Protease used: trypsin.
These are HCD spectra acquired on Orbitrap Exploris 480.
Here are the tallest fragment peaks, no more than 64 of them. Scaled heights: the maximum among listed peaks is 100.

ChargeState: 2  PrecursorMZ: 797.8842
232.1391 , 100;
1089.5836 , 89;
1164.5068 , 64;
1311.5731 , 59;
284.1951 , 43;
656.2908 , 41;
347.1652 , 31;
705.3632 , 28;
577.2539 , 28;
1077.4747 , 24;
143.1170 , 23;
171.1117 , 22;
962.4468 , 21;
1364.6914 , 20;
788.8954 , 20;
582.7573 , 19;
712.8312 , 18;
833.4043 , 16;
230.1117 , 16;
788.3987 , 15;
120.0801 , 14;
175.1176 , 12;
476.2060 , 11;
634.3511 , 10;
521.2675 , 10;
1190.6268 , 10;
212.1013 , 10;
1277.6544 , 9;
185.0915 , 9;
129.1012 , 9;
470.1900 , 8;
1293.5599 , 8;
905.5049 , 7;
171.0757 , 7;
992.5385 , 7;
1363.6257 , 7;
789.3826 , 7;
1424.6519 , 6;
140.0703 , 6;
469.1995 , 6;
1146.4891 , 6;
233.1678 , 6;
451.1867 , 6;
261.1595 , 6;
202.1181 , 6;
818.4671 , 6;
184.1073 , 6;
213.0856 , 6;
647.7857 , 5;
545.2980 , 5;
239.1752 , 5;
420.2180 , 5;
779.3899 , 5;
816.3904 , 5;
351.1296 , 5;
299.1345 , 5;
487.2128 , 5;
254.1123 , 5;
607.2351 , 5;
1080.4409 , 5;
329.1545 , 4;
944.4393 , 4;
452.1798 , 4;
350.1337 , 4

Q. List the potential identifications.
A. GLIFSDEQKTEN[+0.9840]GR
Match probability: 99%
Alternatives: none in contention

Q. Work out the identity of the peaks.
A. 175.1176 y_1, 232.1391 y_2, 347.1652 y_3, 476.2060 y_4, 577.2539 y_5, 833.4043 y_7, 962.4468 y_8, 1077.4747 y_9, 1164.5068 y_10, 582.7573 y_10++, 1311.5731 y_11, 656.2908 y_11++, 1424.6519 y_12, 712.8312 y_12++, 171.1117 b_2, 284.1951 b_3, 1363.6257 b_12, 329.1545 y_3-H2O, 944.4393 y_8-H2O, 1146.4891 y_10-H2O, 1293.5599 y_11-H2O, 143.1170 a_2, 261.1595 internal IF, 350.1337 internal FSD, 120.0801 immonium F

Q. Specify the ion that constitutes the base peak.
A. m/z 232.1391 is assigned as y_2, that is, the last 2 residues (GR), charge 1+.